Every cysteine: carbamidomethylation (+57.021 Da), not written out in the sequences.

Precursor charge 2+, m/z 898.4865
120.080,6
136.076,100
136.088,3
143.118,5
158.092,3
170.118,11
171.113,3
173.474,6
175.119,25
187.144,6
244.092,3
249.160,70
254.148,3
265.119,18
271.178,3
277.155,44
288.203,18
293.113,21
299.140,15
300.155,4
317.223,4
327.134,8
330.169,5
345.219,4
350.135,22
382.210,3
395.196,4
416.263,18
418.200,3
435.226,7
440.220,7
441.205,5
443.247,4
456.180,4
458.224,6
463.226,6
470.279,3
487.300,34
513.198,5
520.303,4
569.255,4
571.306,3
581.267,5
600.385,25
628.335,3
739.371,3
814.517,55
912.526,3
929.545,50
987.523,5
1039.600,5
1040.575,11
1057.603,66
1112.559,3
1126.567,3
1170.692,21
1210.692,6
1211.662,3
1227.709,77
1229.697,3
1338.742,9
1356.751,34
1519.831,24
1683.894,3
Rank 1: LYYEGLQDK[hydroxyisobutyryl]LAQIR, 0.90
Calculated mass: 1794.9516 Da
Matched intensity: 86%
From protein: Hepatocyte growth factor-regulated tyrosine kinase substrate (Hgs, Q99LI8)
Residues: 463-476
Organism: Mus musculus
Precursor neutral mass: 1794.958 Da
Fragment assignments: 136.08 immonium Y, 143.12 internal GL-CO, 158.09 y(1)-NH3, 171.11 internal GL, 175.12 y(1), 244.09 internal QD, 249.16 a(2), 265.12 internal YE-CO, 271.18 y(2)-NH3, 277.16 b(2), 288.20 y(2), 293.11 internal YE, 299.14 internal YY-CO, 300.16 internal EGL, 327.13 internal YY, 330.17 internal DK[hydroxyisobutyryl], 350.14 internal YEG, 416.26 y(3), 440.22 b(3), 456.18 internal YYE, 458.22 internal QDK[hydroxyisobutyryl], 470.28 y(4)-NH3, 487.30 y(4), 513.20 internal YYEG, 520.30 y(8)-H2O++, 571.31 internal LQDK[hydroxyisobutyryl], 600.39 y(5), 739.37 b(6), 814.52 y(6), 912.53 y(7)-NH3, 929.55 y(7), 1039.60 y(8)-H2O, 1040.58 y(8)-NH3, 1057.60 y(8), 1170.69 y(9), 1210.69 y(10)-NH3, 1227.71 y(10), 1338.74 y(11)-H2O, 1356.75 y(11)

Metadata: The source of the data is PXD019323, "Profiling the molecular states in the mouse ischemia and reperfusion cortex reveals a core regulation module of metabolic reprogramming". Sample source (organism): Mus musculus. Proteins were subjected to digestion with trypsin. The peptide ions were fragmented by HCD; the mass spectrometer was Q Exactive Plus.